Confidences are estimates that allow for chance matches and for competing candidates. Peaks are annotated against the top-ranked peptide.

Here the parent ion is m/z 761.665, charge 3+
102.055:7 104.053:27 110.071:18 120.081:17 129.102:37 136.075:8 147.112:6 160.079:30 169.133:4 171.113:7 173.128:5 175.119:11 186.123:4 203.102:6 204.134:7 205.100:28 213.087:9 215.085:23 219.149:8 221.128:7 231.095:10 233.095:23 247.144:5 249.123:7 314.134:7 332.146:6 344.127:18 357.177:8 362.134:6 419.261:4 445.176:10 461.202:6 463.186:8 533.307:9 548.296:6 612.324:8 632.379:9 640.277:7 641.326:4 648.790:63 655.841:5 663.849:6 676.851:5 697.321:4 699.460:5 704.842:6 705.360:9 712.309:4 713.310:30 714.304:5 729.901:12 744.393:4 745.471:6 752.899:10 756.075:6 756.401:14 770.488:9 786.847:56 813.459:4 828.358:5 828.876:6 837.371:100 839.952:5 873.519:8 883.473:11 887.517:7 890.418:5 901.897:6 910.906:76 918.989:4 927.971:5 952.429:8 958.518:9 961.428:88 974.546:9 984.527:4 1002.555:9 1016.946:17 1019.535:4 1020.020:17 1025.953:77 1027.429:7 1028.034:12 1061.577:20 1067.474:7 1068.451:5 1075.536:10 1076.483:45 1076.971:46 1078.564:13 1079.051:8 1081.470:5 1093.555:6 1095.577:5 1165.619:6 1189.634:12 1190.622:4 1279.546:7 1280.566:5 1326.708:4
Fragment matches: 175.119: y(1), 697.321: y(7), 648.790: y(12)(2+), 713.310: y(13)(2+), 786.847: y(14)(2+), 837.371: y(15)(2+), 910.906: y(16)(2+), 961.428: y(17)(2+), 1025.953: y(18)(2+), 1076.483: y(19)(2+), 233.095: b(2), 362.134: b(3), 463.186: b(4), 1067.474: y(10)-H2O, 1068.451: y(10)-NH3, 1279.546: y(12)-NH3, 640.277: y(12)-NH3(2+), 828.358: y(15)-H2O(2+), 901.897: y(16)-H2O(2+), 952.429: y(17)-H2O(2+), 1016.946: y(18)-H2O(2+), 215.085: b(2)-H2O, 344.127: b(3)-H2O, 445.176: b(4)-H2O, 205.100: a(2), 203.102: internal TE-CO, 213.087: internal TE-H2O, 221.128: internal TF-CO, 231.095: internal TE, 249.123: internal TF, 314.134: internal TET-H2O, 332.146: internal TET, 102.055: E immonium, 104.053: M immonium, 120.081: F immonium, 136.075: Y immonium
Shortlist:
* MTETFTFEPNRECGGTYSGR [99%]
PTMs: none; Molecular formula: C96H143N27O34S2; Calculated monoisotopic mass: 2281.9732 Da; Share of listed intensity explained: 60%; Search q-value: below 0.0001; From protein: PDZ domain-containing protein (Amuc_2107, B2UPN8); Residues: 821-840; Organism: Akkermansia muciniphila; Observed mass: 2281.973 Da

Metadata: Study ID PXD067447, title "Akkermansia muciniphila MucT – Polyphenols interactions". The sample comes from Akkermansia muciniphila ATCC BAA-835. Experimental condition: strain: MucT (ATCC BAA-835); material: cells; medium: basal medium; treatment: vehicle control; time: 21 h. Protein digestion was performed with trypsin. MS/MS on Orbitrap Exploris 480, fragmentation by HCD.